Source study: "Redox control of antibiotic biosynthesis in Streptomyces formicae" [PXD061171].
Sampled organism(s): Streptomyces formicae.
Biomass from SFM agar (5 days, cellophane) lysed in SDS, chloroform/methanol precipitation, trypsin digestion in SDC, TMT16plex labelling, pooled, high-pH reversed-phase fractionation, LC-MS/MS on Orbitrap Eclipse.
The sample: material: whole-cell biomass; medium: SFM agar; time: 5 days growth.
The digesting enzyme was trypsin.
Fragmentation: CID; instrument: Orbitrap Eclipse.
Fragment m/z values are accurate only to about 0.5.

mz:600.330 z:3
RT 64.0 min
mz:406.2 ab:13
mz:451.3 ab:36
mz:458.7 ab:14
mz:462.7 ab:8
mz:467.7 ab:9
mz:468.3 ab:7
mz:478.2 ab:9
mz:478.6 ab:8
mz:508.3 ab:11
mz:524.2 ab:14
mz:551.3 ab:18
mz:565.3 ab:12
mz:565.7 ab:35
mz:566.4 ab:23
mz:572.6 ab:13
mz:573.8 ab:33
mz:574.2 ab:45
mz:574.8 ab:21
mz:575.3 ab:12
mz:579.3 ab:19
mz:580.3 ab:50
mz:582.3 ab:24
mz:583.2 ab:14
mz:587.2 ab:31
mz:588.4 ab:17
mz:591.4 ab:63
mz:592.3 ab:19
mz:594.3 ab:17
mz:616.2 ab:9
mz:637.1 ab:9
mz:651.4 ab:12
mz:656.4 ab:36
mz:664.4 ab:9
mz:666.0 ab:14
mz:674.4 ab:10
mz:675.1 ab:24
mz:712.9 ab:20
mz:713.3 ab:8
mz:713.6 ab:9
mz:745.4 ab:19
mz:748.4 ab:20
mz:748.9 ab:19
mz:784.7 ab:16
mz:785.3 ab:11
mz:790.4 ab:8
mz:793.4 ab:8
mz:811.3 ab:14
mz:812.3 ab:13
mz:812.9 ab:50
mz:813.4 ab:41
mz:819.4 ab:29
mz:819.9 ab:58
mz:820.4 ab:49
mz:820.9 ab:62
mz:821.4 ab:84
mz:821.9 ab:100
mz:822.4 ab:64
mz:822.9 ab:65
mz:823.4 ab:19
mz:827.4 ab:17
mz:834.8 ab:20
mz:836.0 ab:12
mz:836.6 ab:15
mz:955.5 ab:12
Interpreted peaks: b1 at 468.3, y8^2 at 478.2, y5 at 616.2, b8^2 at 656.4, b3-17 at 664.4, b9^2 at 712.9, y6 at 745.4, b10^2 at 748.4, b11^2 at 812.9, b4-17 at 827.4, y8 at 955.5
Proposed peptides:
#1 [+304.2071]-YRGYPIEQLAER	0.99
PTMs: a TMTpro tag on the N-terminus | Calculated mass: 1797.9698 Da | Cleavages seen: 8 of 11 | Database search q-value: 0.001